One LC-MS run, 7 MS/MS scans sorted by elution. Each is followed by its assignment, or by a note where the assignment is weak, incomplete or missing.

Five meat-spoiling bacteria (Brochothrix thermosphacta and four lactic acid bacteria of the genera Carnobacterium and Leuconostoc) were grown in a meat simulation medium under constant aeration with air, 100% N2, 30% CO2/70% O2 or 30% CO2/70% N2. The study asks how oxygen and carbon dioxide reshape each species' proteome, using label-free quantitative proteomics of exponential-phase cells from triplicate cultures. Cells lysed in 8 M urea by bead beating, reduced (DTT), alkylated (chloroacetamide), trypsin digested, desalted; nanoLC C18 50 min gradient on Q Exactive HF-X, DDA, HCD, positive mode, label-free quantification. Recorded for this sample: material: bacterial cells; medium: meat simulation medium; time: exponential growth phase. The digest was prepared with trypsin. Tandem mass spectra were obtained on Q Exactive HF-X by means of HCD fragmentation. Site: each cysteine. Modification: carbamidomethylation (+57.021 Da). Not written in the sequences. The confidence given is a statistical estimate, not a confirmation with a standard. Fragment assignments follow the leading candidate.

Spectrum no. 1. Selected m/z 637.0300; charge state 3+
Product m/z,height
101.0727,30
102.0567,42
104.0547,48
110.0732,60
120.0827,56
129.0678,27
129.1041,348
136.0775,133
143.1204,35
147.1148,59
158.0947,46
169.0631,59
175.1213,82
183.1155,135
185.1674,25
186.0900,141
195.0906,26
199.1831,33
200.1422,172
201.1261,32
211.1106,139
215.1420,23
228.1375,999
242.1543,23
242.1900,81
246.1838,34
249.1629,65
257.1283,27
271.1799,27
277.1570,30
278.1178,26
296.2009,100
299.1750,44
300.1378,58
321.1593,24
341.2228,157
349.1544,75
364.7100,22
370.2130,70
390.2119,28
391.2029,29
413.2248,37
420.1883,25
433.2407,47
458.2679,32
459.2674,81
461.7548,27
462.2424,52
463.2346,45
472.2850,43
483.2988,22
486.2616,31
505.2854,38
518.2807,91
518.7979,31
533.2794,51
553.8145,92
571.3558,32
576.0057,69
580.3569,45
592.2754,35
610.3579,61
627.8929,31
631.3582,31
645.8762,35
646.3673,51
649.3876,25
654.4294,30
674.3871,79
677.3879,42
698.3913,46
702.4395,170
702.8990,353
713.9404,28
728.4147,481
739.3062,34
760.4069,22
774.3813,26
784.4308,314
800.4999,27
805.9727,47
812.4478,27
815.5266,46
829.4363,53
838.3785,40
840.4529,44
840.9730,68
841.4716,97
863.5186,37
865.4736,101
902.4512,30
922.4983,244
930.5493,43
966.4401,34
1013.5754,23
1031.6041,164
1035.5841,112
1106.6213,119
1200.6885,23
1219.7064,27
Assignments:
175.12  y1 +R
390.21  y4 +SGA
631.36  y7 +IGA
728.41  y8 +P
364.71  y8(2+)
865.47  y9 +H
433.24  y9(2+)
922.50  y10 +G
461.75  y10(2+)
1035.58  y11 +L
1106.62  y12 +A
553.81  y12(2+)
1219.71  y13 +I
610.36  y13(2+)
645.88  y14(2+) +A
674.39  y15(2+) +G
702.90  y16(2+) +G
784.43  y17(2+) +Y
840.97  y18(2+) +I
228.14  b2 +LN
341.22  b3 +I
158.09  y1-17
211.11  b2-17
200.14  a2
101.07  int GA-28
129.07  int GA
186.09  int GGA
195.09  int GH
242.15  int GAI
249.16  int IY-28
277.16  int IY
278.12  int YGG
299.18  int GGAI
349.15  int YGGA
391.20  int NIY
110.07  imm(H)
136.08  imm(Y)
841.47  y18(2+)+i
Leading candidate: LNIYGGAIALGHPIGASGAR as its M+1 isotope (confidence 99%)
Intensity explained: 59%; Protein: acetyl-CoA C-acetyltransferase (RAK27_11095, A0AAW9K0D9)

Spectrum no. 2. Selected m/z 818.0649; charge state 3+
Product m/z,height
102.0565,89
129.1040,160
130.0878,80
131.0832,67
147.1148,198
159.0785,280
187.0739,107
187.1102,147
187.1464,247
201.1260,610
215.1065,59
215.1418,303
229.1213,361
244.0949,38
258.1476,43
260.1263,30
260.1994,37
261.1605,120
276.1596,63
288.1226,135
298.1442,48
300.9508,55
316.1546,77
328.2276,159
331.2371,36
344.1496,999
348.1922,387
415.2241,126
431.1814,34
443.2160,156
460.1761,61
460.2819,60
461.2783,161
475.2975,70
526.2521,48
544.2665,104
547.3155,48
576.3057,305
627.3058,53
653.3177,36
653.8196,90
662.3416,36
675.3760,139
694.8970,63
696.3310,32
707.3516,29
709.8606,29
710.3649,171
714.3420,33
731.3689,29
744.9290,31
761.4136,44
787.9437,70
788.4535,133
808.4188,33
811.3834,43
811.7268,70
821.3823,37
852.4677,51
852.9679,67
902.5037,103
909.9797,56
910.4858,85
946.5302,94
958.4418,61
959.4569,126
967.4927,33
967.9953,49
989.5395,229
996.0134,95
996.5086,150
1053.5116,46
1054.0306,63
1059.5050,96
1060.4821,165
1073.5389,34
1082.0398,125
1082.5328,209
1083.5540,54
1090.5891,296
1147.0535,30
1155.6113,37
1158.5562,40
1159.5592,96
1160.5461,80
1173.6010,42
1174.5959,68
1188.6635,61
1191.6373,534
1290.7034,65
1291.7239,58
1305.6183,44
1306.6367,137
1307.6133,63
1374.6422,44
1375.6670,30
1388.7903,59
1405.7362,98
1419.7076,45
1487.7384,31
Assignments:
147.11  y1 +K
276.16  y2 +E
460.28  y4 +AI
547.32  y5 +S
662.34  y6 +D
761.41  y7 +V
946.53  y9 +GK
1188.66  y11 +EL
1388.79  y13 +TV
694.90  y13(2+)
787.94  y15(2+) +SV
852.47  y16(2+) +E
909.98  y17(2+) +D
967.49  y18(2+) +D
996.01  y19(2+) +G
1053.51  y20(2+) +D
1082.04  y21(2+) +G
159.08  b2 +TG
288.12  b3 +E
460.18  b5 +GD
129.10  y1-18
130.09  y1-17
258.15  y2-18
131.08  a2
260.13  a3
811.38  precursor-18(3+)
811.73  precursor-17(3+)
102.06  imm(E)
852.97  y16(2+)+i
910.49  y17(2+)+i
968.00  y18(2+)+i
996.51  y19(2+)+i
1082.53  y21(2+)+i
Leading candidate: TGEGDGDDESVTVELGKVDSAIEK as its M+2 isotope (confidence 99%)
Intensity explained: 25%; Protein: TerD family protein (RAK27_13140, A0AAW9K838)

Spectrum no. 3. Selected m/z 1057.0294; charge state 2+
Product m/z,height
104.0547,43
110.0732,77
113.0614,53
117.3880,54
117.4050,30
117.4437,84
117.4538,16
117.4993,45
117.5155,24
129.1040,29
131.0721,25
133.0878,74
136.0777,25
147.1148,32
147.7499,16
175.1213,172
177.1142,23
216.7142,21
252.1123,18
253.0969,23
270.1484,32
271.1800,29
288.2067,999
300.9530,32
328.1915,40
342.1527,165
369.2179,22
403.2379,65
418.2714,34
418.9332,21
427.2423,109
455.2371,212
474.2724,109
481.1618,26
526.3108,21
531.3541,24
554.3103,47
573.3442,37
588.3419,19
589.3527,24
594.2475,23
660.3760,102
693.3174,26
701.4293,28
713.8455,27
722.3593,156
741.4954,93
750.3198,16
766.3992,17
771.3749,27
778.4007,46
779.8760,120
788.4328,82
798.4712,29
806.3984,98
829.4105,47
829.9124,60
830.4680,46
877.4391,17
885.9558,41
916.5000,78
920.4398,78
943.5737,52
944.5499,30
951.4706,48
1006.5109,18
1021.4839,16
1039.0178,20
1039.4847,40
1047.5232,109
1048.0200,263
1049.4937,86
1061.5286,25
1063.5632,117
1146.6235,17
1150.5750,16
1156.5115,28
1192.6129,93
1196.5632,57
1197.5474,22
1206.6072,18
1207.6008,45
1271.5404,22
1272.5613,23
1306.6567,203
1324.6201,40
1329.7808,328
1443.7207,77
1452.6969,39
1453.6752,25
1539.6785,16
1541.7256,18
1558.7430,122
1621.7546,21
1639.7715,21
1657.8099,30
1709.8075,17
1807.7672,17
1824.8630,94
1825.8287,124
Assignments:
147.11  y1 +K
481.16  b4
594.25  b5 +I
693.32  b6 +V
806.40  b7 +I
129.10  y1-18
1047.52  precursor-17(2+)
104.05  imm(M)
136.08  imm(Y)
1048.02  precursor-17(2+)+i
Leading candidate: DSYDIVIVGSGGAGMSAALEAK as its M+2 isotope (confidence 50%)

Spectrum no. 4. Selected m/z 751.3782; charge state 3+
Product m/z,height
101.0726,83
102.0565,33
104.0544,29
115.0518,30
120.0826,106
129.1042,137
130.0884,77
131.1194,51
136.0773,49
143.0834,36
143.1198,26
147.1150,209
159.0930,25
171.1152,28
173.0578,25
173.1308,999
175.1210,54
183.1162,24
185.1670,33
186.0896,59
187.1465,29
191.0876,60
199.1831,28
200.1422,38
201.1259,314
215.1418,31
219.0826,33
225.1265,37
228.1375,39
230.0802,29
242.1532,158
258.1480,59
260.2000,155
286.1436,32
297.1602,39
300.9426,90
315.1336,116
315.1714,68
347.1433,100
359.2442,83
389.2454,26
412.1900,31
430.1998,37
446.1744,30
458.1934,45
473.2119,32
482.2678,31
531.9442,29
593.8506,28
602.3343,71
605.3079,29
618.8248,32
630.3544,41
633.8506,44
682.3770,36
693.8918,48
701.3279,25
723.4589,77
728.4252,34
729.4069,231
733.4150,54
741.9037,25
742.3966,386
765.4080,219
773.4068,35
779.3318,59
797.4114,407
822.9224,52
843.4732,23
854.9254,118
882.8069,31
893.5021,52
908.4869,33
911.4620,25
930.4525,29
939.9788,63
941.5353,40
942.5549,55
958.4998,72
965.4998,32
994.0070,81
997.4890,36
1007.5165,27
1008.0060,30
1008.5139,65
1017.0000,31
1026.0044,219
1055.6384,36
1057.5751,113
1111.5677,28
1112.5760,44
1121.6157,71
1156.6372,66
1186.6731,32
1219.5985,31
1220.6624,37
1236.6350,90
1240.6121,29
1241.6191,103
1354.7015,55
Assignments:
175.12  y1 +R
359.24  y3 +AL
602.33  y6 +GAD
893.50  y8 +KY
1121.62  y10 +ID
797.41  y14(2+)
854.93  y15(2+) +D
911.46  y16(2+) +I
939.98  y17(2+) +G
997.49  y18(2+) +N[Deamidated]
1026.00  y19(2+) +G
201.13  b2 +SL
258.15  b3 +G
430.20  b5 +N[Deamidated]G
765.41  y14-64(2+)
822.92  y15-64(2+)
965.50  y18-64(2+)
994.01  y19-64(2+)
1017.00  y19-18(2+)
183.12  b2-18
412.19  b5-18
173.13  a2
230.08  int GN[Deamidated]G
286.14  int LGN[Deamidated]
315.13  int GADA
473.21  int IDPM[Oxidation]
701.33  int PM[Oxidation]EVID
102.06  imm(E)
104.05  imm(M)
136.08  imm(Y)
Leading candidate: SLGN[Deamidated]GIDPM[Oxidation]EVIDKYGADALR as its M+1 isotope (confidence 90%)
Intensity explained: 45%

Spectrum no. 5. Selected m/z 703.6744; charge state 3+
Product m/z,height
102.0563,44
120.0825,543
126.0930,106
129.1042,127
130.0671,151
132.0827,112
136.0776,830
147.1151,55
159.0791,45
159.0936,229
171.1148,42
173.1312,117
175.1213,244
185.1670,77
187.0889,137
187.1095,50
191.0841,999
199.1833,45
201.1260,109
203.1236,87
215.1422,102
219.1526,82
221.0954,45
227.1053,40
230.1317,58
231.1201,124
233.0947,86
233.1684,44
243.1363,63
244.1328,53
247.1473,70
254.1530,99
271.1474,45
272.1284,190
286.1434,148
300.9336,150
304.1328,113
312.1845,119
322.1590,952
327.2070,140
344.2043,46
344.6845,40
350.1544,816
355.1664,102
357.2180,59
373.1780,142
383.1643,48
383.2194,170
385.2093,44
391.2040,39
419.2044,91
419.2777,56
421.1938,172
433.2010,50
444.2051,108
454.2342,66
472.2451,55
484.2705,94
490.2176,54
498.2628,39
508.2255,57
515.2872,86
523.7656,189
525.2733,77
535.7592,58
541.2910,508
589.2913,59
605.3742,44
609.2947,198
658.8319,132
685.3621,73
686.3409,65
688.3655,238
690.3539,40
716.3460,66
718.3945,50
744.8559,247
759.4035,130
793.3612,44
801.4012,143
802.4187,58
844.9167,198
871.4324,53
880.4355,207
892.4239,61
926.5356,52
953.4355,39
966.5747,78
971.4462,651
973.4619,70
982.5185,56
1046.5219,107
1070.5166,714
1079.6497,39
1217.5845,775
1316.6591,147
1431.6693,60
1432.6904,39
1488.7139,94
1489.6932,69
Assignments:
175.12  y1 +R
312.18  y2 +H
383.22  y3 +A
484.27  y4 +T
541.29  y5 +G
271.15  y5(2+)
688.37  y6 +F
344.68  y6(2+)
759.40  y7 +A
971.45  y9 +N[Ammonia-loss]D
1070.52  y10 +V
535.76  y10(2+)
1217.58  y11 +F
609.29  y11(2+)
1316.66  y12 +V
658.83  y12(2+)
1431.67  y13 +D
716.35  y13(2+)
1488.71  y14 +G
744.86  y14(2+)
801.40  y15(2+) +L
844.92  y16(2+) +S
880.44  y17(2+) +A
350.15  b2 +YW
421.19  b3 +A
508.23  b4 +S
793.36  b7 +LGD
892.42  b8 +V
953.44  y9-18
871.43  y17-18(2+)
490.22  b4-18
322.16  a2
159.08  int AS
171.11  int LG
173.13  int SL-28
201.13  int SL
219.15  int VF-28
247.15  int VF
272.13  int GDV
286.14  int LGD
373.18  int SLGD
383.16  int VN[Ammonia-loss]DA
120.08  imm(F)
136.08  imm(Y)
159.09  imm(W)
Leading candidate: YWASLGDVFVN[Ammonia-loss]DAFGTAHR (confidence 75%)

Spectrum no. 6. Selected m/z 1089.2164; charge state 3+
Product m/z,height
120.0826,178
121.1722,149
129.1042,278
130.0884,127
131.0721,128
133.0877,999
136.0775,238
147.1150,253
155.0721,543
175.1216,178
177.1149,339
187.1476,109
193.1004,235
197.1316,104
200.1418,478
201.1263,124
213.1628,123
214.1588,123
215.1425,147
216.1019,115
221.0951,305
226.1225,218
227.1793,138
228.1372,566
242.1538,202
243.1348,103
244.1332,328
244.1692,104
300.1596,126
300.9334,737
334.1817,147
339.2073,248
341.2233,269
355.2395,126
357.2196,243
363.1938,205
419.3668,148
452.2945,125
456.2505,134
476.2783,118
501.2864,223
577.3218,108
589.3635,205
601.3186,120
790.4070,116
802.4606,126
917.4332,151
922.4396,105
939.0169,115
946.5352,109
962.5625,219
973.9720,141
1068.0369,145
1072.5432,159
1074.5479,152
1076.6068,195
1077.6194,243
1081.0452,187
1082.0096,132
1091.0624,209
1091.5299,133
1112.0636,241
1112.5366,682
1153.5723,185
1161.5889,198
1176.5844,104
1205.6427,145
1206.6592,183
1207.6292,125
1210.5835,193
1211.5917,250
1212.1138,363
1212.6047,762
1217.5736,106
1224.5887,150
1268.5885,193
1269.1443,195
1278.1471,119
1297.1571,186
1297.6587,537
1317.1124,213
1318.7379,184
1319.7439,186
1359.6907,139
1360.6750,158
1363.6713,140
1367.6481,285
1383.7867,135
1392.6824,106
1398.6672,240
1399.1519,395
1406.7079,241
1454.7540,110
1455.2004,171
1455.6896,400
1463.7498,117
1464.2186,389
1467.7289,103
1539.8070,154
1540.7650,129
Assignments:
147.12  y1 +K
363.19  y3 +TD
476.28  y4 +I
589.36  y5 +L
962.56  y8 +PYI
1076.61  y9 +N
1205.64  y10 +E
1318.74  y11 +L
939.02  y16(2+)
1161.59  y20(2+)
221.10  b2 +GY
334.18  b3 +L
129.10  y1-18
130.09  y1-17
244.13  y2-18
193.10  a2
136.08  imm(Y)
1077.62  y9+i
1319.74  y11+i
Leading candidate: GYLSQYMVTDNDKMEAVLENPYILITDK as its M+2 isotope (confidence 85%)
Intensity explained: 18%

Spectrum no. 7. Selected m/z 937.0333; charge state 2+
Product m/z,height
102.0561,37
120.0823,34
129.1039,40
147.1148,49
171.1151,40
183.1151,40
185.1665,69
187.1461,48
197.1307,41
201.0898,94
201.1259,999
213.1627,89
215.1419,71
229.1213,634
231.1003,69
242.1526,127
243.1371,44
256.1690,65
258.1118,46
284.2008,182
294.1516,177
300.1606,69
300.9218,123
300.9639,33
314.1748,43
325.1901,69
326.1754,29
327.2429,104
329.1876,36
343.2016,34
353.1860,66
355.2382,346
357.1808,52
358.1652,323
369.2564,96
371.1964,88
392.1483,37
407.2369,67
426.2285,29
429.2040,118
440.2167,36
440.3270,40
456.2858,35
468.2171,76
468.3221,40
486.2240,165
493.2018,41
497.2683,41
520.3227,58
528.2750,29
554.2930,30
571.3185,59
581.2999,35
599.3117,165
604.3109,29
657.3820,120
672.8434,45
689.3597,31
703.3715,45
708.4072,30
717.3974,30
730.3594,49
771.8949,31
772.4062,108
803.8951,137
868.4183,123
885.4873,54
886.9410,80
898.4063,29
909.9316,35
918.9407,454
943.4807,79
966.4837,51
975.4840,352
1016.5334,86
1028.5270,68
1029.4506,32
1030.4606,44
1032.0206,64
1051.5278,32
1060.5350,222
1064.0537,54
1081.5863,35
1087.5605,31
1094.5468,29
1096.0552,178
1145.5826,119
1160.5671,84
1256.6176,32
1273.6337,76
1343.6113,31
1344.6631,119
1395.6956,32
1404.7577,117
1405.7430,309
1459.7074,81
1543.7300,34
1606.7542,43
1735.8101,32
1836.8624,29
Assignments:
147.11  y1 +K
689.36  y6
1094.55  y9 +EYI
604.31  y10(2+) +L
1405.74  y12 +PT
703.37  y12(2+)
213.16  b2 +IV
284.20  b3 +A
355.24  b4 +A
468.32  b5 +L
129.10  y1-18
185.17  a2
327.24  a4
440.33  a5
102.06  imm(E)
Leading candidate: IVAALPTLEYILEQN[Deamidated]GK (confidence 35%)